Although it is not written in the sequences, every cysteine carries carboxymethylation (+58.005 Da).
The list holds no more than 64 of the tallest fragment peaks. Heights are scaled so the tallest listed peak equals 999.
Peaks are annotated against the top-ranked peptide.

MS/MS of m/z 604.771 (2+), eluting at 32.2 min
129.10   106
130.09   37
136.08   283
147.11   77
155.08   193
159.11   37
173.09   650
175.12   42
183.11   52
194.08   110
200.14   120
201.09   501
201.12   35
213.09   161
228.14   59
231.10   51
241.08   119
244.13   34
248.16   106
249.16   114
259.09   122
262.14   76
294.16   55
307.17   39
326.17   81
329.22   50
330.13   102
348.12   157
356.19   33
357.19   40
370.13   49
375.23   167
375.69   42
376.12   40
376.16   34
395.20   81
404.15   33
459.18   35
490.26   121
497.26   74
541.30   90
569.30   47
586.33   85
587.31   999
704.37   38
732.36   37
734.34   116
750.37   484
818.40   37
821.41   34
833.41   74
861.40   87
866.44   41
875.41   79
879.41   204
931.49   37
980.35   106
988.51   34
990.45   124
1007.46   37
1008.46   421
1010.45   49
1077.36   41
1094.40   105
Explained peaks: y5 (587.31), a2 (173.09), b2 (201.09), y6 (750.37), y8 (1008.46), imm. Y (136.08), y7 (879.41), y3 (375.23), int. PD (213.09), y8-H2O (990.45), int. EE (259.09), y4 (490.26), int. EE-H2O (241.08), y1-H2O (129.10), b3 (330.13), y7-H2O (861.40), int. PDL (326.17), y1 (147.11), y2 (262.14), y5²⁺ (294.16), int. EE-CO (231.10), y5-H2O (569.30), y6²⁺ (375.69), y6-H2O (732.36), y1-NH3 (130.09), b4 (459.18), int. YPD (376.16), y2-H2O (244.13)
Possible identities: {"AEEEYPDLS(fo)K": "90%"}
Mods: formylation on S9
Elemental formula: C52H77N11O22
Intensity explained: 68%
Bonds covered: 8 of 9
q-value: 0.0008

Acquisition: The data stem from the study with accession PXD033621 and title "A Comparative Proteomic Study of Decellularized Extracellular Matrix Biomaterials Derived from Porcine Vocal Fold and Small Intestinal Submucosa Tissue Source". organism=Sus scrofa. Recorded for this sample: material: vocal fold; treatment: decellularized. Digestion was done with trypsin. Spectrometer: Orbitrap Fusion.